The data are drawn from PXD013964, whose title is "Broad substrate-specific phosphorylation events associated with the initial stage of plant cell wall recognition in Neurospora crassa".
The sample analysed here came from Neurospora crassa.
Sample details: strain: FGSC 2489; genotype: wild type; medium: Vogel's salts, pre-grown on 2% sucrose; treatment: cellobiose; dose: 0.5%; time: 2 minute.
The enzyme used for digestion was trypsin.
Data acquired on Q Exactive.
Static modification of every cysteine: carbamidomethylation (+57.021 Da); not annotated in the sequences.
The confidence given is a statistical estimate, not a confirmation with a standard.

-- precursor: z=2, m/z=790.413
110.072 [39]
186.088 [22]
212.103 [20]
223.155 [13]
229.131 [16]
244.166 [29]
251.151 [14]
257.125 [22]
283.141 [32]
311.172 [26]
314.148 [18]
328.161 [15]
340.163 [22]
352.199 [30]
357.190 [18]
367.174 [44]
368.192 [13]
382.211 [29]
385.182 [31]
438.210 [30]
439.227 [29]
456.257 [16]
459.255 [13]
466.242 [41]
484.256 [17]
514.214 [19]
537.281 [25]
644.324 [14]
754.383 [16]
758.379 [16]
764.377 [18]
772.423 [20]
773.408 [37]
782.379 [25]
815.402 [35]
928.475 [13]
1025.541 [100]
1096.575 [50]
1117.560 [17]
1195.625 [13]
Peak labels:
* 1025.541 = y(13)
* 1096.575 = y(14)
* 367.174 = b(6)-H2O
* 466.242 = b(7)-H2O
* 815.402 = y(11)
* 385.182 = b(6)
* 382.211 = int. PLGGG
* 439.227 = int. PLGGGG
* 244.166 = y(2)
* 537.281 = b(8)-H2O
* 186.088 = b(3)
* 257.125 = b(4)
* 357.190 = a(6)
* 314.148 = b(5)
* 484.256 = b(7)
* 758.379 = y(10)
* 229.131 = a(4)
* 456.257 = a(7)
* 644.324 = y(8)
* 1195.625 = y(15)
* 928.475 = y(12)
* 459.255 = y(5)
First choice: GAGAGAVAPLGGGGGASGAPK
Conf.: near certain, 99%
Close rivals: none
Molecular formula: C66H110N22O23; Theoretical neutral mass: 1578.8114 Da; Share of listed intensity explained: 60%; Bonds covered: 12 of 20; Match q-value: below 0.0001; From protein: Small ribosomal subunit protein mS46 (rsm28, Q7SG49); Position in protein: 113-133; Species: Neurospora crassa; Observed mass: 1578.811 Da; Residues the ladder does not order: G1-G3, G14-A16, S17-A19, P20-K21